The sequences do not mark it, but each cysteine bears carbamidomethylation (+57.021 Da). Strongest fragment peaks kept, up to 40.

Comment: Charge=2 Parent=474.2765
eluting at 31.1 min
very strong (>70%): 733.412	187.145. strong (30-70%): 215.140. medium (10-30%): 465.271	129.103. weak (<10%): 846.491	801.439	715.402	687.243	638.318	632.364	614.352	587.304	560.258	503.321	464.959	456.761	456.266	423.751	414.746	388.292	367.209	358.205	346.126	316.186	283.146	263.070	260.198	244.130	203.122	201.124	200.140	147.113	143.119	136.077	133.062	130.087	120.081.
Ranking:
1. TLTEDKLK, probability 99%
Molecular formula: C41H74N10O15; Monoisotopic mass: 946.5335 Da; Precursor mass error: +5.2 ppm; Bond coverage: 7 of 7; Neutral mass: 946.538 Da; Residues whose order the peaks leave open: none
Explained peaks: y1-H2O+ = 129.103; y1-NH3+ = 130.087; y1+ = 147.113; a2+ = 187.145; b2+ = 215.140; int(DK) = 244.130; y2+ = 260.198; b3+ = 316.186; int(TED) = 346.126; y6-H2O++ = 358.205; y6++ = 367.209; y3+ = 388.292; y7-H2O++ = 414.746; y7++ = 423.751; p-H2O++ = 465.271; y4+ = 503.321; b5+ = 560.258; y5-H2O+ = 614.352; y5+ = 632.364; y6-H2O+ = 715.402; y6+ = 733.412; b7+ = 801.439; y7+ = 846.491

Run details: Organism: Homo sapiens. Dissociation method: HCD.